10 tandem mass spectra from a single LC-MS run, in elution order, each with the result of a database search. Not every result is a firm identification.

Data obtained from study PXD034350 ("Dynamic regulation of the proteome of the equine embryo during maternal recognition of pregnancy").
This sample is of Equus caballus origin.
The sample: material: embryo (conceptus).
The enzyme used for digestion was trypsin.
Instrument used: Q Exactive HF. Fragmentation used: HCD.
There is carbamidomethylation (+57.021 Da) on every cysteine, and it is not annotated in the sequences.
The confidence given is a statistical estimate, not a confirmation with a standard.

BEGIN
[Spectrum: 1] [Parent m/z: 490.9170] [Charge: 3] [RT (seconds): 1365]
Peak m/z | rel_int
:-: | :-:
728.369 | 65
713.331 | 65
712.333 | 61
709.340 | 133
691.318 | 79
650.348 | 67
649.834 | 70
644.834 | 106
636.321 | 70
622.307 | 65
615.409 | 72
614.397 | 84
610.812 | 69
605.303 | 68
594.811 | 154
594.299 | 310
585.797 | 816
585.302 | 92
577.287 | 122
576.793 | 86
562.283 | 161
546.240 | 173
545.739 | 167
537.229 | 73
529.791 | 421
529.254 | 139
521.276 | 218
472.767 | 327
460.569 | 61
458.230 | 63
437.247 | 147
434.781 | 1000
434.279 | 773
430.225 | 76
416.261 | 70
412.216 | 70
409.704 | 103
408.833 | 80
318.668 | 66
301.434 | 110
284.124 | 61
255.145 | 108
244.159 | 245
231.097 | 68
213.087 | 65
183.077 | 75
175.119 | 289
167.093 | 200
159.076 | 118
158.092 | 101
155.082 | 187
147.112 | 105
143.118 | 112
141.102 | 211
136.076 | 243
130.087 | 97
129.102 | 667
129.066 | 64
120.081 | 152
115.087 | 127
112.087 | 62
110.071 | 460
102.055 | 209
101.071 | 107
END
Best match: unidentified

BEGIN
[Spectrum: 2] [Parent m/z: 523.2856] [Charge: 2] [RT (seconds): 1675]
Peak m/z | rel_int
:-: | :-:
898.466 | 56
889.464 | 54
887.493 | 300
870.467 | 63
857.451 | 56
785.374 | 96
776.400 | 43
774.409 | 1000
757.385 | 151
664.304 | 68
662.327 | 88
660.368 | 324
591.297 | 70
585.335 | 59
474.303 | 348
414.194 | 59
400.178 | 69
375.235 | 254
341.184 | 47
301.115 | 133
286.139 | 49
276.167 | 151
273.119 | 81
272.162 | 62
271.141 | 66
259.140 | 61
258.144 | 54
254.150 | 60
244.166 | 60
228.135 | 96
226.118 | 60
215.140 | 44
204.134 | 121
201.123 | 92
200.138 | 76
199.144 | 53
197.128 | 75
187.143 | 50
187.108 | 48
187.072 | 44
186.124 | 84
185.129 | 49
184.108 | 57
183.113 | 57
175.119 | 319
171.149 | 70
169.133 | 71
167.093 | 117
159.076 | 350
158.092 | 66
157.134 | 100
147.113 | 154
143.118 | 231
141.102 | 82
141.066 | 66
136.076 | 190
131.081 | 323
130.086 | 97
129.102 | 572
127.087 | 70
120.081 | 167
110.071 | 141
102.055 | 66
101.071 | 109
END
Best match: SALEVVWNK
Assignment confidence: 25%
Ions assigned:
| m/z | ion |
|---|---|
| 102.055 | imm. E |
| 129.102 | y1-H2O |
| 130.086 | y1-NH3 |
| 131.081 | a2 |
| 141.066 | b2-H2O |
| 147.113 | y1 |
| 159.076 | b2 |
| 244.166 | a3 |
| 254.150 | b3-H2O |
| 272.162 | b3 |
| 757.385 | y6-NH3 |
| 774.409 | y6 |
| 870.467 | y7-NH3 |
| 887.493 | y7 |

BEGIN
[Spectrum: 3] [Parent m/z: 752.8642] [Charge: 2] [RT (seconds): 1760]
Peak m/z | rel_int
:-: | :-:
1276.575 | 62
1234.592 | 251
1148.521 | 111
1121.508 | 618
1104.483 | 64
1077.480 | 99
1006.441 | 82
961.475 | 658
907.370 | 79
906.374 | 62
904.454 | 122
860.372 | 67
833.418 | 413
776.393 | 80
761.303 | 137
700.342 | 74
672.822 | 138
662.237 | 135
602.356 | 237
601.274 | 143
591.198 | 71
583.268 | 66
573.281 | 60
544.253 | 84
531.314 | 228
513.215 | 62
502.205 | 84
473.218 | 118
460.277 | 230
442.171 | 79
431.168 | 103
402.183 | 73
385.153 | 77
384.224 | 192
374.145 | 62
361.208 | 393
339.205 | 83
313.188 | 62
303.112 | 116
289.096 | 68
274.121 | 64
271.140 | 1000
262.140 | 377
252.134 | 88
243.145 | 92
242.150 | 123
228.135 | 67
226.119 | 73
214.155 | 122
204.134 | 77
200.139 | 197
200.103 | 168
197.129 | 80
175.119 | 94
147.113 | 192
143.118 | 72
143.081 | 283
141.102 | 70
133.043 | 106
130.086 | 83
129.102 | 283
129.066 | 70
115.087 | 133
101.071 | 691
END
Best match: unidentified

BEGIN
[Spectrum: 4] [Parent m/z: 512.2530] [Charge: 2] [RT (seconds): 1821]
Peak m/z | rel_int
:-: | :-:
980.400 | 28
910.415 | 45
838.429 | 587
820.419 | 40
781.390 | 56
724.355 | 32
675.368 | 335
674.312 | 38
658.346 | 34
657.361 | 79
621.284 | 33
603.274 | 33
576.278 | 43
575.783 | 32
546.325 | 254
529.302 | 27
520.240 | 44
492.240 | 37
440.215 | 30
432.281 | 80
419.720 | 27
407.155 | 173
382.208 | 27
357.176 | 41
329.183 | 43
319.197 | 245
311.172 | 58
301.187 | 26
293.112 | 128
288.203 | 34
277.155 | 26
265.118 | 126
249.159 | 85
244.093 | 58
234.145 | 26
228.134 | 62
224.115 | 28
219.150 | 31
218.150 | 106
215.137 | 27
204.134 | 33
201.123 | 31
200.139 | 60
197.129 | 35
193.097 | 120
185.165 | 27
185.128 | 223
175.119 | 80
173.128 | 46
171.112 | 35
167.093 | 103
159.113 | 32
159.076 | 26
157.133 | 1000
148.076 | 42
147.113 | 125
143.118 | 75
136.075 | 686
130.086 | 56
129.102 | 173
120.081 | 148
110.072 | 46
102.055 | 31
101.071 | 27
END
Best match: LGEFEDVSK
Assignment confidence: 75%
Ions assigned:
| m/z | ion |
|---|---|
| 102.055 | imm. E |
| 120.081 | imm. F |
| 129.102 | y1-H2O |
| 130.086 | y1-NH3 |
| 143.118 | a2 |
| 147.113 | y1 |
| 171.112 | b2 |
| 234.145 | y2 |
| 724.355 | y6 |
| 910.415 | y8 |

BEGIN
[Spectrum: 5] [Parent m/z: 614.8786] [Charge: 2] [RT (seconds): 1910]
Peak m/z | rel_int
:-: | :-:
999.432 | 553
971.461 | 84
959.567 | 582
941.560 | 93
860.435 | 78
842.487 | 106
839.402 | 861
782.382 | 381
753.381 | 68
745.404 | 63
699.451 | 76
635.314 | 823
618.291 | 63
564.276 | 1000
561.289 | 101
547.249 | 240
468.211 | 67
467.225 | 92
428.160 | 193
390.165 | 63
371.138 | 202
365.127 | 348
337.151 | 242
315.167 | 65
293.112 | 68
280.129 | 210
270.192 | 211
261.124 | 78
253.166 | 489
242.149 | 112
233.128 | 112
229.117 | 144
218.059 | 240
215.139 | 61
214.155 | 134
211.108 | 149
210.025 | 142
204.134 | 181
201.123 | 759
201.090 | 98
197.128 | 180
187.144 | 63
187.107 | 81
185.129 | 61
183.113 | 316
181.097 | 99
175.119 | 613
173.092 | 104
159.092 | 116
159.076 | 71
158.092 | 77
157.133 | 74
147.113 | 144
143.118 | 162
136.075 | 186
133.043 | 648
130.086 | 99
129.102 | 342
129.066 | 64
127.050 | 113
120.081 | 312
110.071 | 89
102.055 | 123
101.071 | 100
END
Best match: IRPYAVAAVLR
Assignment confidence: 75%
Ions assigned:
| m/z | ion |
|---|---|
| 136.075 | imm. Y |
| 158.092 | y1-NH3 |
| 175.119 | y1 |
| 253.166 | b2-NH3 |
| 270.192 | b2 |
| 699.451 | y7 |
| 842.487 | b8 |
| 941.560 | b9 |
| 959.567 | y9 |
Likely also present: EVCGFAPYER/2 at m/z 614.28, with b2 229.117, y3 467.225, y4 564.276, y5 635.314, y6 782.382, y7 839.402, y8 999.432

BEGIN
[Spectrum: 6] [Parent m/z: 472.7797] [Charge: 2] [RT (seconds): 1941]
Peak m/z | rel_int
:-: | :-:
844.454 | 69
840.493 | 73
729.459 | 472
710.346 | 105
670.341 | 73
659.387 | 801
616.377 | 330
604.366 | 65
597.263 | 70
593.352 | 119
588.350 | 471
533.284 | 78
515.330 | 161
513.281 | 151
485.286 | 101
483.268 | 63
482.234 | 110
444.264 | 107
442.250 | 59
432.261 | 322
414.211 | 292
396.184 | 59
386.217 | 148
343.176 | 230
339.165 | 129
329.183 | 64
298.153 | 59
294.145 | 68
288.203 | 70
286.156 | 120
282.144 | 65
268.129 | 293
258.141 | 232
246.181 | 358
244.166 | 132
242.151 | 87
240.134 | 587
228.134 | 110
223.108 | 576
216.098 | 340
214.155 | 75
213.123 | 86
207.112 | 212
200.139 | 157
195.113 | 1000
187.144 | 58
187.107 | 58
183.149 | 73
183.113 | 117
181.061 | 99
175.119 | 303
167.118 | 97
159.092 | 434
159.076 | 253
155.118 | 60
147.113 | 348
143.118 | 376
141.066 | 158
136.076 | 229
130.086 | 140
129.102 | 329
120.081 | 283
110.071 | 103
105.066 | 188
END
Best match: SQLTNLIR
Assignment confidence: 70%
Ions assigned:
| m/z | ion |
|---|---|
| 175.119 | y1 |
| 216.098 | b2 |
| 288.203 | y2 |
| 329.183 | b3 |
| 515.330 | y4 |
| 616.377 | y5 |
| 729.459 | y6 |
| 840.493 | y7-NH3 |

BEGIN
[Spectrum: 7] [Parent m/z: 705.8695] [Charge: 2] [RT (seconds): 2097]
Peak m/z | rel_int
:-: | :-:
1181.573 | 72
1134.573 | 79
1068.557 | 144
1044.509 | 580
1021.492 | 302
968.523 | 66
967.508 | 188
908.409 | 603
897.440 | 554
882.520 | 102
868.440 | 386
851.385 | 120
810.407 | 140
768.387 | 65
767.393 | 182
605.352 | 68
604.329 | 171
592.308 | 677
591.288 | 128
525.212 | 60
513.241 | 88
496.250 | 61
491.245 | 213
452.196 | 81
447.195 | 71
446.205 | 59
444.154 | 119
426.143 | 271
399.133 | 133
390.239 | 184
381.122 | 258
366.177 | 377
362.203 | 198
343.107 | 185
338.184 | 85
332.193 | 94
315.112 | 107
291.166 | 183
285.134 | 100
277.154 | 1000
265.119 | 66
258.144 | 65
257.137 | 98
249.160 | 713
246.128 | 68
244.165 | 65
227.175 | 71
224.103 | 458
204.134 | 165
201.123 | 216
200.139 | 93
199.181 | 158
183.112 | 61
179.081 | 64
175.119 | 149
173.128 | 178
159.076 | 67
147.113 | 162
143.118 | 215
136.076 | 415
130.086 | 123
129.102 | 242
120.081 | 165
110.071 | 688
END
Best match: LYIIGGSDPYGQK
Assignment confidence: 95%
Ions assigned:
| m/z | ion |
|---|---|
| 129.102 | y1-H2O |
| 130.086 | y1-NH3 |
| 136.076 | imm. Y |
| 147.113 | y1 |
| 249.160 | a2 |
| 258.144 | y2-NH3 |
| 277.154 | b2 |
| 332.193 | y3 |
| 390.239 | b3 |
| 446.205 | int(PYGQ) |
| 592.308 | y5 |
| 851.385 | y8 |
| 908.409 | y9 |
| 1021.492 | y10 |
| 1134.573 | y11 |

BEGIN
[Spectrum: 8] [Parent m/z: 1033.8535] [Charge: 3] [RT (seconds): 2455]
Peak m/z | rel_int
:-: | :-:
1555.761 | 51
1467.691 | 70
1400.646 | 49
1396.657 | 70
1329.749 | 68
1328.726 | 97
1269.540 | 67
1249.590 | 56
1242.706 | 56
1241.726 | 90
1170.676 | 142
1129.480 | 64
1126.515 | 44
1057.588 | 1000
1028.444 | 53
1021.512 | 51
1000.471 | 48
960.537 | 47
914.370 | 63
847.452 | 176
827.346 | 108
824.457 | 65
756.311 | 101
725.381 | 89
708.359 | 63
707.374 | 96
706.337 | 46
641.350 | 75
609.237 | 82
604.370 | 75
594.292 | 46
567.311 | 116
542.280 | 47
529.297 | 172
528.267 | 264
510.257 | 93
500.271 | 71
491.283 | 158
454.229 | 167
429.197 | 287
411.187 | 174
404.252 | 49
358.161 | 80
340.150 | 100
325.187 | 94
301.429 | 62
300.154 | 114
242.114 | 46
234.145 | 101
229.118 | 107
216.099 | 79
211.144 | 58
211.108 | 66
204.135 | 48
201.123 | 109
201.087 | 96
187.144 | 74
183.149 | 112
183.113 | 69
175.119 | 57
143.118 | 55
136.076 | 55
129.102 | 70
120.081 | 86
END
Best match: not identified

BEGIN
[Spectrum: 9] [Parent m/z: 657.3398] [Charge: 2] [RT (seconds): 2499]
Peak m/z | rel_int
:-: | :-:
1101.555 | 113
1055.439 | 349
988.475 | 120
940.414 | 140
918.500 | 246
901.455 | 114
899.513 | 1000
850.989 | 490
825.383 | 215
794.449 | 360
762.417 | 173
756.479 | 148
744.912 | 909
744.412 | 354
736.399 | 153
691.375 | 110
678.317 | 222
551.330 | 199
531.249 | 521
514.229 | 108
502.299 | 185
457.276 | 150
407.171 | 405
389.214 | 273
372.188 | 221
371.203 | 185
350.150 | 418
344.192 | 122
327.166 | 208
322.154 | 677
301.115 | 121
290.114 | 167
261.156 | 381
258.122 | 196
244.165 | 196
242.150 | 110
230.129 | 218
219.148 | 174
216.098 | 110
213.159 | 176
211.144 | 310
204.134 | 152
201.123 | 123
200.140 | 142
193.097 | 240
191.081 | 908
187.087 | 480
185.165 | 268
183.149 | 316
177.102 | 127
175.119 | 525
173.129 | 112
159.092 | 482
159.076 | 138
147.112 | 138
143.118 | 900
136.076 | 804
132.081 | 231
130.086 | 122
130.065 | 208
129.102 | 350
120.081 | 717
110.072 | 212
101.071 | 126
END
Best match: unknown

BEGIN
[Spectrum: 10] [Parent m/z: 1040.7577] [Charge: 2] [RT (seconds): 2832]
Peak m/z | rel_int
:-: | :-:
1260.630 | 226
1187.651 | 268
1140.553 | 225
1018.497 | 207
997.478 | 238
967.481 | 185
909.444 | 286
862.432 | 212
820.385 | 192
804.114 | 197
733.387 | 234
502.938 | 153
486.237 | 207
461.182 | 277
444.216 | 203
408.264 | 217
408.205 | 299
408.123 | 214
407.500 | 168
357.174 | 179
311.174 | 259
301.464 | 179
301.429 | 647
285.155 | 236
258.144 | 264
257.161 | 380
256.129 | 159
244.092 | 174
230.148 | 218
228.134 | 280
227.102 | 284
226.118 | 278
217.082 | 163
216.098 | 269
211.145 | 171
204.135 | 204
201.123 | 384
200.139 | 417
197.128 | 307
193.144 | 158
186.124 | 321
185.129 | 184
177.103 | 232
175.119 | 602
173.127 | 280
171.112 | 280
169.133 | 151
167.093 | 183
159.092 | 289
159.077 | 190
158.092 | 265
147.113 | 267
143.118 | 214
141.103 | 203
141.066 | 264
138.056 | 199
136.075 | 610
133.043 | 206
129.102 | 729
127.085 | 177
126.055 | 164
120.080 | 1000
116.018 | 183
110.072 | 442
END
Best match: no peptide assigned